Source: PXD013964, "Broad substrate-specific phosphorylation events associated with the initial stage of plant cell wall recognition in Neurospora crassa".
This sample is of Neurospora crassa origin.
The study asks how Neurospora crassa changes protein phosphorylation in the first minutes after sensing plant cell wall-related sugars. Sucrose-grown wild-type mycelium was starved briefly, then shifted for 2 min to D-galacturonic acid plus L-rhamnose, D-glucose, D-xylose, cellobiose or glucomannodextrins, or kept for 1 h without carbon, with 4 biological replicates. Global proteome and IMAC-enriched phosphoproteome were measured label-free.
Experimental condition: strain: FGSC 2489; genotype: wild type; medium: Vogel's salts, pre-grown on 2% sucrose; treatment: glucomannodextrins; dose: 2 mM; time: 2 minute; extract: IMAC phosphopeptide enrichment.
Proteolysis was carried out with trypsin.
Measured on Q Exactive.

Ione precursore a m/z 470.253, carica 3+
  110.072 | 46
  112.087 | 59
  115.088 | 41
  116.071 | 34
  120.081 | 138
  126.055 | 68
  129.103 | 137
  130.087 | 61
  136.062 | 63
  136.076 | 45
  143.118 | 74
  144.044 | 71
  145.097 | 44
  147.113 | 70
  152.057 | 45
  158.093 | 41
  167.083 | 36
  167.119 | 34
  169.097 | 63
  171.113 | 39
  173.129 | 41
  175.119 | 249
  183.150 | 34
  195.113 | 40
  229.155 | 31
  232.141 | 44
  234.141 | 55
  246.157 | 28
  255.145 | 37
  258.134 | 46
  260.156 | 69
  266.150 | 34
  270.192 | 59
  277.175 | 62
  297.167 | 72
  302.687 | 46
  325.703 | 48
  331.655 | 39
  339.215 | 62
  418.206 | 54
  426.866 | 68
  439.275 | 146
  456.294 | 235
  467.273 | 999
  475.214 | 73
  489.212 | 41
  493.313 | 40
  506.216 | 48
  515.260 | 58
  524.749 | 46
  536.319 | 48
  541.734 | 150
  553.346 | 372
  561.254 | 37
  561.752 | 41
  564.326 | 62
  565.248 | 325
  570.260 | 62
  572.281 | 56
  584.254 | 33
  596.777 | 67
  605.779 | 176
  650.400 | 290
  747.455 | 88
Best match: RIS[+79.9663]QPPPPPAIR (confidence 99%)
Modified residues: phosphorylation on S3
Molecular formula: C60H102N19O18P
Theoretical neutral mass: 1407.7388 Da
Share of listed intensity explained: 55%
Backbone bonds with an ion: 7 of 11
From protein: S-adenosylmethionine-dependent methyltransferase-like protein (NCU00486, Q7RWU1)
Protein positions: 264-275
Organism: Neurospora crassa
Residues whose order the peaks leave open: R1-I2, S3-Q4, P9-I11
Peak labels:
  110.072 | 46 [?]
  112.087 | 59 [immonium R-17]
  115.088 | 41 [?]
  116.071 | 34 [?]
  120.081 | 138 [?]
  126.055 | 68 [?]
  129.103 | 137 [?]
  130.087 | 61 [?]
  136.062 | 63 [?]
  136.076 | 45 [?]
  143.118 | 74 [?]
  144.044 | 71 [?]
  145.097 | 44 [?]
  147.113 | 70 [?]
  152.057 | 45 [?]
  158.093 | 41 [y1-17]
  167.083 | 36 [?]
  167.119 | 34 [int. PP-28]
  169.097 | 63 [int. PA]
  171.113 | 39 [?]
  173.129 | 41 [?]
  175.119 | 249 [y1]
  183.150 | 34 [?]
  195.113 | 40 [int. PP]
  229.155 | 31 [?]
  232.141 | 44 [?]
  234.141 | 55 [b4-98^2+]
  246.157 | 28 [?]
  255.145 | 37 [?]
  258.134 | 46 [?]
  260.156 | 69 [?]
  266.150 | 34 [int. PPA]
  270.192 | 59 [b2]
  277.175 | 62 [y5^2+]
  297.167 | 72 [?]
  302.687 | 46 [?]
  325.703 | 48 [y6^2+]
  331.655 | 39 [b5^2+]
  339.215 | 62 [b3-98]
  418.206 | 54 [?]
  426.866 | 68 [?]
  439.275 | 146 [?]
  456.294 | 235 [y4]
  467.273 | 999 [b4-98]
  475.214 | 73 [?]
  489.212 | 41 [?]
  493.313 | 40 [?]
  506.216 | 48 [?]
  515.260 | 58 [?]
  524.749 | 46 [?]
  536.319 | 48 [y5-17]
  541.734 | 150 [?]
  553.346 | 372 [y5]
  561.254 | 37 [?]
  561.752 | 41 [?]
  564.326 | 62 [b5-98]
  565.248 | 325 [b4]
  570.260 | 62 [?]
  572.281 | 56 [?]
  584.254 | 33 [?]
  596.777 | 67 [?]
  605.779 | 176 [?]
  650.400 | 290 [y6]
  747.455 | 88 [y7]